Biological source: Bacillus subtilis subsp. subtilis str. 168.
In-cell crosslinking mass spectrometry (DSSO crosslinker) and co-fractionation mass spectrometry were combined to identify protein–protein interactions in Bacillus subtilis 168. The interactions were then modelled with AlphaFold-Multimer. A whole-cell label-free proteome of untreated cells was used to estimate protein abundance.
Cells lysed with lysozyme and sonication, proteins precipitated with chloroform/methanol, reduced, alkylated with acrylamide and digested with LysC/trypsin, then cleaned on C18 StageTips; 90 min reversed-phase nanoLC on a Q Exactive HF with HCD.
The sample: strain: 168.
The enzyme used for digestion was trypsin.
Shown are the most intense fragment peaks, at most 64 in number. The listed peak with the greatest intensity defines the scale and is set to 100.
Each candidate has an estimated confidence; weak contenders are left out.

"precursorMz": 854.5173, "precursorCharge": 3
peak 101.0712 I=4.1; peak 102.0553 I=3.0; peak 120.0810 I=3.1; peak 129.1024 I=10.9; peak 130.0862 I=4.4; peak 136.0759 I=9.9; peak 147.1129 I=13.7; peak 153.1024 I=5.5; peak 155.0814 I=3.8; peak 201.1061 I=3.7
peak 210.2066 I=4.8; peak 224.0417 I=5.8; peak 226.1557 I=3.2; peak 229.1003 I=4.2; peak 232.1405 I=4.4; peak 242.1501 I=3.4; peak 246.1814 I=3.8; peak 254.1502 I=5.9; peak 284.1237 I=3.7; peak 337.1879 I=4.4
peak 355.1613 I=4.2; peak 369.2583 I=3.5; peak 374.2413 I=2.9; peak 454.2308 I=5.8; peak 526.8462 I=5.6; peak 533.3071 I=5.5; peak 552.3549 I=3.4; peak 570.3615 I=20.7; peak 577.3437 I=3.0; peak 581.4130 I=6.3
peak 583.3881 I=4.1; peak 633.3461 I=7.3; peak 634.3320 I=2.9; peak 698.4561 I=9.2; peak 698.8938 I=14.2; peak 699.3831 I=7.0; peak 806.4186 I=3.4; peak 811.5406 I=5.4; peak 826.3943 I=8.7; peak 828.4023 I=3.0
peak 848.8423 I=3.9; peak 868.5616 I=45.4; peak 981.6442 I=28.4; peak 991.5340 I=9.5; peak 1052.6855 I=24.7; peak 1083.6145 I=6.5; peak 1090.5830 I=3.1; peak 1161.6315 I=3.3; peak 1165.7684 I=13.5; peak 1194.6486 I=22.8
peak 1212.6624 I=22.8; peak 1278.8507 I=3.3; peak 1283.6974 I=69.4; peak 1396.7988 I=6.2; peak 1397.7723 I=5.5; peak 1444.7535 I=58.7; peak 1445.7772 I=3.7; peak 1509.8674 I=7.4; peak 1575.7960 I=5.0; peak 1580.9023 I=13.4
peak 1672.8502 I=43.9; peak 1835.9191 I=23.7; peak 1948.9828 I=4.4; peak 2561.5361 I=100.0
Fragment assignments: imm(E) = 102.0553, y1-H2O = 129.1024, y1-NH3 = 130.0862, y1 = 147.1129, b4-NH3++ = 226.1557, ALG internal = 242.1501, y2 = 246.1814, PVG internal = 254.1502, b3 = 369.2583, y4 = 374.2413, y11++ = 526.8462, b10-H2O++ = 533.3071, y6 = 570.3615, b5 = 581.4130, y12++ = 583.3881, b12-H2O++ = 633.3461, y7 = 698.4561, b13++ = 698.8938, y8 = 811.5406, prec-NH3+++ = 848.8423, y9 = 868.5616, y10 = 981.6442, y11 = 1052.6855, b10 = 1083.6145, y12 = 1165.7684, b11-H2O = 1194.6486, b11 = 1212.6624, y13 = 1278.8507, b12 = 1283.6974, b14 = 1509.8674, b15 = 1580.9023, prec = 2561.5361
Shortlist:
#1 RIVVLTNEGTEALLALGIKPVGAVK [near certain, 99%]
Modifications: none; Molecular formula: C116H205N31O33; Calculated mass: 2560.5316 Da; Mass error: -0.6 ppm; Intensity explained: 65%; Bonds covered: 15 of 24; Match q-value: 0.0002; Protein match: Probable siderophore-binding lipoprotein YfiY (yfiY, O31567); Observed mass: 2560.530 Da; Order not fixed by the main ion series: R1-V3, V4-L5, T6-T10, P20-V21, G22-A23